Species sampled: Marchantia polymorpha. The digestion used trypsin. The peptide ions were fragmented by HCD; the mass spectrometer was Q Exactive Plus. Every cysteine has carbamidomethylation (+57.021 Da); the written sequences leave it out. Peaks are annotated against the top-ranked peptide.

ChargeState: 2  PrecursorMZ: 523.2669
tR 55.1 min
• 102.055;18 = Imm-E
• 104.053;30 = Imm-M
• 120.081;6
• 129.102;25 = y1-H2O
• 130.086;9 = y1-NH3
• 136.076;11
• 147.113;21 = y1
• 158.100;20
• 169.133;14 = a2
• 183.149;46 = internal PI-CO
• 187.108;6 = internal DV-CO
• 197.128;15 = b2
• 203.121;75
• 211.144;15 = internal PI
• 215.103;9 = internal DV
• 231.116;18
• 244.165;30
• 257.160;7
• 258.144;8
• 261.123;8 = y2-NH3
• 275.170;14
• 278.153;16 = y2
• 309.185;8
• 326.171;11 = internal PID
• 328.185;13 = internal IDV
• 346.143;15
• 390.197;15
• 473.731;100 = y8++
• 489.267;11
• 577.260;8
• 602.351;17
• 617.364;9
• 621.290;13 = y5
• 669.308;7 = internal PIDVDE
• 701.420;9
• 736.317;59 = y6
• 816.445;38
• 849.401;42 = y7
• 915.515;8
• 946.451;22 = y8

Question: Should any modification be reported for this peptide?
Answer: No, there is none to report.

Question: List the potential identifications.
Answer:
1. VPIDVDEMK	0.99
Likely co-fragmented peptide: MVDVLVDQK/2 at m/z 523.78, with 231.12 [b2], 275.17 [y2], 346.14 [b3], 390.20 [y3], 489.27 [y4], 602.35 [y5], 701.42 [y6], 816.45 [y7], 915.52 [y8]